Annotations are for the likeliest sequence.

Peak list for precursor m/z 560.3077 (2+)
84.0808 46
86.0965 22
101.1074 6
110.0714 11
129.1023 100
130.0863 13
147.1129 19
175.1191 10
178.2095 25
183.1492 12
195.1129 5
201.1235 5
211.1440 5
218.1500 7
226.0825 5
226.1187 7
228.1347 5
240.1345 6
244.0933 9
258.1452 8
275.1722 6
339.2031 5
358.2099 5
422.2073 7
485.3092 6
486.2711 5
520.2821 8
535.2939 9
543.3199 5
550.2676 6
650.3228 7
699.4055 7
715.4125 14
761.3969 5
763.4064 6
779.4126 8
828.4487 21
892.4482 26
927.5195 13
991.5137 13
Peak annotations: y1 at 147.1129; y2 at 275.1722; y3 at 422.2073; y4 at 535.2939; y5 at 650.3228; y6 at 763.4064; y7 at 892.4482; y8 at 991.5137; y1-H2O at 129.1023; y1-NH3 at 130.0863; y2-NH3 at 258.1452; y3-CH4SO at 358.2099; y6-CH4SO at 699.4055; y7-CH4SO at 828.4487; y8-CH4SO at 927.5195; b2-NH3 at 211.1440; b3-H2O at 339.2031; a1 at 101.1074; imm. K-NH3 at 84.0808; imm. L/I at 86.0965
Top hit: KVELDLM[Oxidation]QK [firm]
PTMs: oxidation on M7 | Chemical formula: C48H86N12O16S | Theoretical neutral mass: 1118.6005 Da | Error: +0.3 ppm | Matched intensity: 68% | Observed mass: 1118.601 Da | Order not fixed by the main ion series: none

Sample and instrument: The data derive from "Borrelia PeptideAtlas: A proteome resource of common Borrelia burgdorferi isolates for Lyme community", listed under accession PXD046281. Sample origin: Borreliella burgdorferi.